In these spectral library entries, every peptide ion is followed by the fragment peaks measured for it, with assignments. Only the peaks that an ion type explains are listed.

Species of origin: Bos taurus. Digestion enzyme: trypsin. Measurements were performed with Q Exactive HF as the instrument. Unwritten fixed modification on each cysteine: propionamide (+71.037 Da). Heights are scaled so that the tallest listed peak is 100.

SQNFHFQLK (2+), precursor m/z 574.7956
(84.0447, 24) "imm Q-NH3", (84.0814, 31) "imm K-NH3", (86.0968, 100) "imm L/I", (87.0556, 8) "imm N", (101.0712, 19) "imm Q", (110.0716, 28) "imm H", (120.0809, 50) "imm F", (129.1022, 49) "y1-H2O", (130.0860, 19) "y1-NH3", (147.1133, 29) "y1",
(198.0869, 6) "b2-H2O", (199.0711, 7) "b2-NH3", (216.0985, 26) "b2", (260.1947, 10) "y2", (467.2466, 6) "y7++", (535.3259, 12) "y4", (614.2646, 7) "b5", (672.3778, 8) "y5", (933.4846, 12) "y7"
Match confidence: almost certain

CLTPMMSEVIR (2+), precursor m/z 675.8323
(102.0553, 10) "imm E", (147.0583, 13) "a1", (175.1188, 19) "y1", (215.1382, 7) "internal LT", (229.0987, 7) "internal PM", (260.1434, 65) "a2", (288.1376, 35) "b2", (389.1856, 52) "b3", (481.7463, 12) "y8++", (603.3446, 8) "y5",
(666.8273, 8) "precursor-H2O++", (734.3867, 13) "y6", (865.4244, 8) "y7", (962.4763, 100) "y8", (1045.5186, 7) "y9-H2O", (1063.5251, 39) "y9"
Match confidence: almost certain

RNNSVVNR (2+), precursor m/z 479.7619
(72.0812, 20) "imm V", (87.0555, 4) "imm N", (112.0871, 14) "imm R-NH3", (157.1087, 9) "y1-H2O", (158.0925, 6) "y1-NH3", (175.1189, 38) "y1", (254.1242, 4) "b2-NH3", (272.1339, 11) "y2-NH3", (286.1494, 3) "b5++", (289.1618, 2) "y2",
(371.2026, 2) "y3-NH3", (388.2315, 2) "y3", (455.2017, 2) "b4-NH3", (470.7614, 9) "precursor-H2O++", (471.2496, 100) "precursor-NH3++", (472.2277, 4) "b4", (487.2966, 2) "y4", (543.3004, 2) "a5", (554.2657, 3) "b5-NH3", (571.2939, 11) "b5",
(574.3350, 3) "y5", (642.3665, 3) "a6", (670.3633, 11) "b6", (688.3747, 3) "y6", (767.3773, 2) "b7-NH3", (784.4026, 11) "b7", (785.3910, 6) "y7-NH3", (802.4166, 11) "y7"
Match confidence: almost certain

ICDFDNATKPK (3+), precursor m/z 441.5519
(120.0809, 100) "imm F", (129.1024, 93) "y1-H2O", (130.0863, 17) "y1-NH3", (130.1073, 7) "y1-H2O isotope", (147.1127, 41) "y1", (226.1546, 24) "y2-H2O", (230.1494, 18) "internal TK", (237.1595, 8) "y4++", (244.1652, 99) "y2", (260.1412, 32) "a2",
(288.1385, 16) "b2", (290.0808, 24) "internal CD", (372.2605, 11) "y3", (403.1644, 21) "b3", (460.7466, 11) "y8++", (473.3075, 24) "y4", (544.3454, 23) "y5", (596.7696, 11) "y10-NH3++", (605.2826, 18) "y10++", (658.3815, 13) "y6",
(665.2589, 11) "b5", (756.3922, 9) "y7-NH3", (773.4106, 15) "y7", (920.4767, 11) "y8"
Match confidence: almost certain

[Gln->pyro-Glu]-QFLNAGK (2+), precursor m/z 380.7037
(84.0451, 3) "a1", (84.0815, 12) "imm K-NH3", (86.0968, 100) "imm L/I", (87.0563, 3) "imm N", (120.0807, 16) "imm F", (129.1022, 16) "y1-H2O", (130.0858, 5) "y1-NH3", (147.1122, 12) "y1", (186.0885, 5) "internal NA", (186.1233, 4) "y2-H2O",
(204.1339, 23) "y2", (228.1344, 6) "internal LN", (231.1128, 29) "a2", (243.1384, 3) "y5-NH3++", (259.1084, 5) "b2", (275.1710, 21) "y3", (372.1883, 20) "b3", (389.2140, 29) "y4", (485.2703, 6) "y5-NH3", (502.2934, 11) "y5"
Match confidence: almost certain